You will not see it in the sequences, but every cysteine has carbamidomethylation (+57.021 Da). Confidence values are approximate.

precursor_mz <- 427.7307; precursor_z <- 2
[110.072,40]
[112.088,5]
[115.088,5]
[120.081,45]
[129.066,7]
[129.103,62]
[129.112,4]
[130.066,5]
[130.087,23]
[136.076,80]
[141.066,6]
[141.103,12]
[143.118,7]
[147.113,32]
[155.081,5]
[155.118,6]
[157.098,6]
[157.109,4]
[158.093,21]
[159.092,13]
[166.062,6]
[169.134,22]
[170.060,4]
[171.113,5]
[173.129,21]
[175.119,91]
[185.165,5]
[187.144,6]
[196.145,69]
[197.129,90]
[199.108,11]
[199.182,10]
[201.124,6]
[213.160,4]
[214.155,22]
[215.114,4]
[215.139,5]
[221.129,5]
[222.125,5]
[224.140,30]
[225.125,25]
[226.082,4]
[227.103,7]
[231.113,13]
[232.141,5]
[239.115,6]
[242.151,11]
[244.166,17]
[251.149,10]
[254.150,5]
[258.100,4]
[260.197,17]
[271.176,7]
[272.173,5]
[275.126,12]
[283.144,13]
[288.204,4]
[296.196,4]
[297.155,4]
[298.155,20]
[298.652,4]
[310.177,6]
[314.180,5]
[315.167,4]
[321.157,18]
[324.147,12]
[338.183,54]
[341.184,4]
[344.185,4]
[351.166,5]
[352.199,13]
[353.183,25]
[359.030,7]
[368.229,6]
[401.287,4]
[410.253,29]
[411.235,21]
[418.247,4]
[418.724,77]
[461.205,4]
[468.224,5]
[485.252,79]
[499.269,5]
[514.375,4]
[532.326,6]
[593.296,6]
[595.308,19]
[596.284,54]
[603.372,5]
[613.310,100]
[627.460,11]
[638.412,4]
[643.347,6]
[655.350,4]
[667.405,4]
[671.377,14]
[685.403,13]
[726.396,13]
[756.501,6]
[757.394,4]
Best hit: QLQFYR (prob. 99%)
Formula: C40H59N11O10; Theoretical neutral mass: 853.4446 Da; Intensity explained: 47%; Cleavages seen: 5 of 5; Source protein: Voltage-gated potassium channel subunit beta-2 (KCNAB2, Q13303); Residues: 35-40; Protein's organism: Homo sapiens; Precursor neutral mass: 853.447 Da; Order not fixed by the main ion series: none
Fragment assignments: y4 at 613.310, y1 at 175.119, Y immonium at 136.076, y3 at 485.252, prec-H2O^2 at 418.724, y2 at 338.183, y4-NH3 at 596.284, F immonium at 120.081, b2-H2O at 224.140, b2-NH3 at 225.125, b3-NH3 at 353.183, a2 at 214.155, y1-NH3 at 158.093, y2-NH3 at 321.157, y5 at 726.396, b3-H2O at 352.199, b2 at 242.151, b4-H2O at 499.269, R-NH3 immonium at 112.088, y3-NH3 at 468.224, y1-H2O at 157.109

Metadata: organism=Homo sapiens. The protease used was trypsin. Ions fragmented via HCD.